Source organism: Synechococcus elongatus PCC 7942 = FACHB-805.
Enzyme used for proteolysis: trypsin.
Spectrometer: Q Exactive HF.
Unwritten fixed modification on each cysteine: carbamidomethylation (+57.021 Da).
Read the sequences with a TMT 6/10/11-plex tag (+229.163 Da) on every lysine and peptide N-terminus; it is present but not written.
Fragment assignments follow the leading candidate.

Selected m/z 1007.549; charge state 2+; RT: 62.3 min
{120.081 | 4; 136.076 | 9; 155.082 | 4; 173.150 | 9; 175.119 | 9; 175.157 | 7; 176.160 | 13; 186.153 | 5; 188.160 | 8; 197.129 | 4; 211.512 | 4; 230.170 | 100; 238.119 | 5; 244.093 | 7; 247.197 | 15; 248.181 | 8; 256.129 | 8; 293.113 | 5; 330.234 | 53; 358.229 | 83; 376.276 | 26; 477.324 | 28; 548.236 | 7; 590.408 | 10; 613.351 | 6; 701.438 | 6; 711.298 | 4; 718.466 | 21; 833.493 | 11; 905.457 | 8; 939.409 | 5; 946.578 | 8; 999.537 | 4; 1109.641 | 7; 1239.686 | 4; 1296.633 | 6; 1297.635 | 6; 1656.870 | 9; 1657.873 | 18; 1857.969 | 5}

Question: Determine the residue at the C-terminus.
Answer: Lysine [K].

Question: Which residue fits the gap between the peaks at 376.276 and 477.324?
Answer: Measured gap 101.048 versus residue mass 101.048: a match to threonine (T).

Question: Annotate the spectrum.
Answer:
Imm-Y 136.076
PG internal 155.082
tag ion 230.170
PGT-H2O internal 238.119
DQ internal 244.093
PGT internal 256.129
YE internal 293.113
a1 330.234
b1 358.229
y1 376.276
y2 477.324
PGTYE internal 548.236
y3 590.408
b4 613.351
y4-NH3 701.438
PGTYEY internal 711.298
y4 718.466
y5 833.493
b6 905.457
y6 946.578
y7 1109.641
b9 1296.633
b9+i 1297.635
y12 1656.870

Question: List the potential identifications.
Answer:
  QPGTYEYLDQITK (0.99)